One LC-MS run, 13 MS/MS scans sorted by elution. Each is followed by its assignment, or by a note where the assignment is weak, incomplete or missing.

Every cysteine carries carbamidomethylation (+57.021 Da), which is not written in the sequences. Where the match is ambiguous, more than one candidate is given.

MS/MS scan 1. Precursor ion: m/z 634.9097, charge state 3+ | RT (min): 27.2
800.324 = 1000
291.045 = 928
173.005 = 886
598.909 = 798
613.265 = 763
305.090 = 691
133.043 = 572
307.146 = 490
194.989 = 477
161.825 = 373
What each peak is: 307.146: y2 +CK; 613.265: y9++; 305.090: b3 +SGC; 133.043: imm C(cam)
Plausible peptides:
#1 SGCEEDDKECEKECK (prob. 60%)

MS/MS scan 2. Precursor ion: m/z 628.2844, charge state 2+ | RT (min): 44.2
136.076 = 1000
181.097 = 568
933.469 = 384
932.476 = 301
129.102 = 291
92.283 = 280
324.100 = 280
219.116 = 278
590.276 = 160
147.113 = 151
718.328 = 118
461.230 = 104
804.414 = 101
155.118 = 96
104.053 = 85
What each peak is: 147.113: y1 +K; 461.230: y4 +GQE; 590.276: y5 +E; 718.328: y6 +Q; 932.476: y8 +TL; 324.100: b2 +YC; 129.102: y1-H2O; 136.076: imm Y
Plausible peptides:
#1 YCTLQEGQEK (prob. 99%)

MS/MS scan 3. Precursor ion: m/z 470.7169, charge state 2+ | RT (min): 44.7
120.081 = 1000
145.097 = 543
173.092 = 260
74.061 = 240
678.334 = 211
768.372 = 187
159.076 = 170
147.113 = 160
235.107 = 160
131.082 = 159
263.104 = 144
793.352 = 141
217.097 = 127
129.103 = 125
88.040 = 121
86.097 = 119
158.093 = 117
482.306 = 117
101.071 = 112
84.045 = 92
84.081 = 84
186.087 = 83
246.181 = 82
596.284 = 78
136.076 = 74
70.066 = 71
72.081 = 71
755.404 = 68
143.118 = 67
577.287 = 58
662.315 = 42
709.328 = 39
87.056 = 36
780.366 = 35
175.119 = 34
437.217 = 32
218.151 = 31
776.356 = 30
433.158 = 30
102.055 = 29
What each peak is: 147.113: y1 +K; 246.181: y2 +V; 577.287: y5 +SDE; 678.334: y6 +T; 793.352: y7 +D; 263.104: b2 +FD; 129.103: y1-H2O; 235.107: a2; 433.158: internal-TSDE; 72.081: imm V; 74.061: imm T; 84.045: imm E-H2O; 84.081: imm K-NH3; 88.040: imm D; 102.055: imm E; 120.081: imm F
Plausible peptides:
#1 FDTSDEVK (prob. 99%)

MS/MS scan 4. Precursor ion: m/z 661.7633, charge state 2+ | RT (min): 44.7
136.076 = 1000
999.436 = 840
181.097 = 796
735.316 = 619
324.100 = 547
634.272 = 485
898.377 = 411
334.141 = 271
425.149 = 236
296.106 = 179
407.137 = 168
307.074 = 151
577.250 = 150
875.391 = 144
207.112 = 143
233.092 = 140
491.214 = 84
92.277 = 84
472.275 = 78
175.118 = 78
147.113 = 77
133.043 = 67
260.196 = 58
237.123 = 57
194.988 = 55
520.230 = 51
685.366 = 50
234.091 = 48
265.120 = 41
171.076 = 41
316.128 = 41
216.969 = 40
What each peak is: 175.118: y1 +R; 520.230: y4 +QCG; 577.250: y5 +G; 634.272: y6 +G; 735.316: y7 +T; 898.377: y8 +Y; 999.436: y9 +T; 324.100: b2 +YC; 425.149: b3 +T; 491.214: y9-H2O++; 407.137: b3-H2O; 296.106: a2; 237.123: internal-TY-CO; 265.120: internal-TY; 133.043: imm C(cam); 136.076: imm Y
Plausible peptides:
#1 YCTYTGGQCGR (prob. 99%)

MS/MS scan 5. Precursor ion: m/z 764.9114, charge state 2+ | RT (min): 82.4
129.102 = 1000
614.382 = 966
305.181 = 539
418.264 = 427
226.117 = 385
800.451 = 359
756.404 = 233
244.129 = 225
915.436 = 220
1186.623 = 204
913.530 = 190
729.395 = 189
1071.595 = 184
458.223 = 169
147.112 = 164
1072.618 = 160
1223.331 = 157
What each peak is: 147.112: y1 +K; 305.181: y3 +GT; 418.264: y4 +L; 614.382: y6 +PV; 800.451: y8 +AD; 913.530: y9 +I; 1071.595: y11 +GT; 1186.623: y12 +D; 458.223: b4; 915.436: b9; 129.102: y1-H2O; 756.404: precursor-NH3++; 244.129: internal-DK
Plausible peptides:
#1 VDKDGTIADPVLGTK (prob. 99%)

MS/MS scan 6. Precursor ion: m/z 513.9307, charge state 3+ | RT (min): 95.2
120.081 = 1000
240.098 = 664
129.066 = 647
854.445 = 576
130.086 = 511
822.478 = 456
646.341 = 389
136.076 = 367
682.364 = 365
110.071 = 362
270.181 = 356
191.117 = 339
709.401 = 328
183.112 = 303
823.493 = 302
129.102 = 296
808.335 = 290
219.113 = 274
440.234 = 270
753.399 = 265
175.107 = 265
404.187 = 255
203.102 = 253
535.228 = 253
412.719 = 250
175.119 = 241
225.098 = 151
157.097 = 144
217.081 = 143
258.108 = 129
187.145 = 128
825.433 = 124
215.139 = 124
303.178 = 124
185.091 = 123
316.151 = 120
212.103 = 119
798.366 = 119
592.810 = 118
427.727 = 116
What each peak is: 175.119: y1 +R; 303.178: y2 +Q; 440.234: y3 +H; 682.364: y5 +EL; 753.399: y6 +A; 854.445: y7 +T; 427.727: y7++; 258.108: b2 +EQ; 240.098: b2-H2O; 316.151: internal-VDT; 110.071: imm H
Plausible peptides:
#1 EQVDTLTAELHQR (prob. 99%)

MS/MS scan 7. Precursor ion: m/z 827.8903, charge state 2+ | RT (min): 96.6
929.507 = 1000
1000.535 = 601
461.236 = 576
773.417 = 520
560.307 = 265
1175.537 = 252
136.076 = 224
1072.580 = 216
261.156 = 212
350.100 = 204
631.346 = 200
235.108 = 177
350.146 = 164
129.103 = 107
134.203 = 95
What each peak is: 261.156: y2 +NK; 461.236: y4 +AE; 560.307: y5 +V; 631.346: y6 +A; 773.417: y8 +AA; 929.507: y10 +GV; 1000.535: y11 +A; 235.108: b2 +YA; 129.103: y1-H2O; 350.100: internal-SM(ox)D; 136.076: imm Y
Plausible peptides:
#1 YASM(ox)DAAGVAAAVAENK (prob. 99%)

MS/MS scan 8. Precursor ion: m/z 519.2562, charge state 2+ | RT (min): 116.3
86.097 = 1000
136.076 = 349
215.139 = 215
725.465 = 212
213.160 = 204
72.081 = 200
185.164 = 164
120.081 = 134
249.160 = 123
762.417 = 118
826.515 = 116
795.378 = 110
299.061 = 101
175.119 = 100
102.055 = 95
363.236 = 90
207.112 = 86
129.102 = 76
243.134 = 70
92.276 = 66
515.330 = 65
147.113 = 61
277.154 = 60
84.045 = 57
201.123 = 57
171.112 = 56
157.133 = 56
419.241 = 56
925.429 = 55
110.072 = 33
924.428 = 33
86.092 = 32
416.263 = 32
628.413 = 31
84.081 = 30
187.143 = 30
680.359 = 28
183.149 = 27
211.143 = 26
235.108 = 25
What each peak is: 175.119: y1 +R; 419.241: y3 +LM; 680.359: y5 +NF; 795.378: y6 +D; 924.428: y7 +E; 243.134: b2 +LE; 215.139: a2; 84.045: imm E-H2O; 86.097: imm L/I; 102.055: imm E; 120.081: imm F
Plausible peptides:
#1 LEDNFLMR (prob. 99%)
Likely co-fragmented peptide: LVTPLVLQR/2 at m/z 519.84, with 213.160: b2; 416.263: y3; 515.330: y4; 628.413: y5; 725.465: y6; 826.515: y7

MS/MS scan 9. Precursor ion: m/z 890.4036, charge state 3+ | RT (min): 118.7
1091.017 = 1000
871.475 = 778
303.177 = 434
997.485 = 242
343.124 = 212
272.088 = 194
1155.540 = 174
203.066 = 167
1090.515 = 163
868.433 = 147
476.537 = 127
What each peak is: 303.177: y2 +QR; 868.433: y16++; 997.485: y18++ +EE; 1090.515: y20++ +GE; 203.066: b2 +SD; 272.088: b3-H2O; 343.124: b4-H2O
Plausible peptides:
#1 SDSAEGEEEFFANDAAKPAVVSDQR (prob. 90%)

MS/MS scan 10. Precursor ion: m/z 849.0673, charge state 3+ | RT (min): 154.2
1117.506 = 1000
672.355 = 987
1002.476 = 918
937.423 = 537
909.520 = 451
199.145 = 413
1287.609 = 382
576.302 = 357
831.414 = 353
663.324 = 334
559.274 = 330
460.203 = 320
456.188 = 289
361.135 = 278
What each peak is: 576.302: y5; 663.324: y6 +S; 831.414: y8 +PA; 1002.476: y10 +NG; 1117.506: y11 +D; 1287.609: y13 +GL; 937.423: y18++; 199.145: b2 +VV; 559.274: b6; 672.355: b7 +I; 361.135: internal-SSDA; 456.188: internal-PDGW
Plausible peptides:
#1 VVSSDAIPDGWMGLDNGPASTAEQK (prob. 90%)

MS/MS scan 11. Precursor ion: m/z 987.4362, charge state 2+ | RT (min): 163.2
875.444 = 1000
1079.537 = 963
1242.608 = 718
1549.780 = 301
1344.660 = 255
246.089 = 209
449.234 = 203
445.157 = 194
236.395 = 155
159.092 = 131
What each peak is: 449.234: y4; 875.444: y8; 1079.537: y10 +GF; 1242.608: y11 +Y; 445.157: b4; 159.092: imm W
Plausible peptides:
#1 VDDDWTYGFPELSSSQK (prob. 90%)

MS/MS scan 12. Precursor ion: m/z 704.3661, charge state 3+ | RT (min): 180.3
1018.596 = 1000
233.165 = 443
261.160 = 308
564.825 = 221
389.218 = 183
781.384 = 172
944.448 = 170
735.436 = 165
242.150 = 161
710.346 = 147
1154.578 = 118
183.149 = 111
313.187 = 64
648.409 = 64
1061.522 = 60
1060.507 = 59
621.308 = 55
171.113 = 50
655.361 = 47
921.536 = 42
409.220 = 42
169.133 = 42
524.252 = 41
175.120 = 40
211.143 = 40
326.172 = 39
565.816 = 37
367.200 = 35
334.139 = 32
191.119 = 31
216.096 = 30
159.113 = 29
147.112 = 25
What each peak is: 175.120: y1 +R; 409.220: y3 +AY; 524.252: y4 +D; 710.346: y6 +SV; 781.384: y7 +A; 944.448: y8 +Y; 1154.578: y10 +PL; 313.187: b3 +VVN
Plausible peptides:
#1 VVNTAPVEFPLYASVDAYR (prob. 90%)

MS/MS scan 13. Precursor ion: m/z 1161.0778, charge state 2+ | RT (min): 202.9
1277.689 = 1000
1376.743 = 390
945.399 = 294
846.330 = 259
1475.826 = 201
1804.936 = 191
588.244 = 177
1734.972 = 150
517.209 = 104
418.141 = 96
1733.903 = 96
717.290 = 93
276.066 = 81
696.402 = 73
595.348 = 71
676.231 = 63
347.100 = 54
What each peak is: 595.348: y5; 696.402: y6 +T; 1277.689: y11; 1376.743: y12 +V; 1475.826: y13 +V; 1733.903: y15 +EE; 1804.936: y16 +A; 517.209: b5; 588.244: b6 +A; 717.290: b7 +E; 846.330: b8 +E; 945.399: b9 +V; 276.066: internal-CD; 347.100: internal-CDA; 418.141: internal-CDAA
Plausible peptides:
#1 AVCDAAEEVVPANLWTLATYK (prob. 90%)

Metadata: Sample conditions: organism: Thalassiosira pseudonana; strain: CCMP1335; material: whole cells; treatment: zinc added (no cobalt); time: log phase; medium: EDTA-buffered trace metal seawater medium. For digestion, trypsin was used. Mass spectrometer: Q Exactive.